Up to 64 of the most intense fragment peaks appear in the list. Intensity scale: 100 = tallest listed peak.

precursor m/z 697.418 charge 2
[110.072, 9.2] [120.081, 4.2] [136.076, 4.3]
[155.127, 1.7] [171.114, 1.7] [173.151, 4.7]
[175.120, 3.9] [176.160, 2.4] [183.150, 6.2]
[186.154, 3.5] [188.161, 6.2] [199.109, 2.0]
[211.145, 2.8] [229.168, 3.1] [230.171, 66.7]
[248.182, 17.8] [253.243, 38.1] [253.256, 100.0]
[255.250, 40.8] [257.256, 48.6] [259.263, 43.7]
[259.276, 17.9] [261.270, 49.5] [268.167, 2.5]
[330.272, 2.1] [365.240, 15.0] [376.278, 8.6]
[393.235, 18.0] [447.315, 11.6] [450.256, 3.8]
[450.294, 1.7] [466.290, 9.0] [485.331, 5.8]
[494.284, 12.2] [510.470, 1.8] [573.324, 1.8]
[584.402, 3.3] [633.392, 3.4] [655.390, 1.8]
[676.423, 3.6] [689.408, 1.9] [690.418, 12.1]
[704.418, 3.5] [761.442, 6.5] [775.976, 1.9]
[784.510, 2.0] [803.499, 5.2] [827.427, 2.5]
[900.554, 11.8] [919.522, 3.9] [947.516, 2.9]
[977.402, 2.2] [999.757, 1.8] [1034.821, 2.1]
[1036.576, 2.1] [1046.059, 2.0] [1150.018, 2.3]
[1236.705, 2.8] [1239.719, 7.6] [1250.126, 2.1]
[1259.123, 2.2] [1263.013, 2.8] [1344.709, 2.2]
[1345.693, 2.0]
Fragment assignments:
376.28 → y1 +K[TMT6plex]
447.32 → y2 +A
633.39 → y3 +W
690.42 → y4 +G
803.50 → y5 +L
900.55 → y6 +P
393.24 → b1 +[TMT6plex]-Y
494.28 → b2 +T
704.42 → b4 +PL
761.44 → b5 +G
947.52 → b6 +W
573.32 → b3-H2O
365.24 → a1
466.29 → a2
676.42 → a4
919.52 → a6
136.08 → imm Y
230.17 → whole tag
Best match: [TMT6plex]-YTPLGWAK[TMT6plex] 0.99
Mods: a TMT 6/10/11-plex tag on the N-terminus and a TMT 6/10/11-plex tag on K8
Intensity explained: 30%
Backbone bonds with an ion: 7 of 7
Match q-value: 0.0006
Order not shown by the fragments: none

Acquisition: Species sampled: Mytilus galloprovincialis. Enzyme: trypsin. Acquisition instrument: LTQ Orbitrap Elite.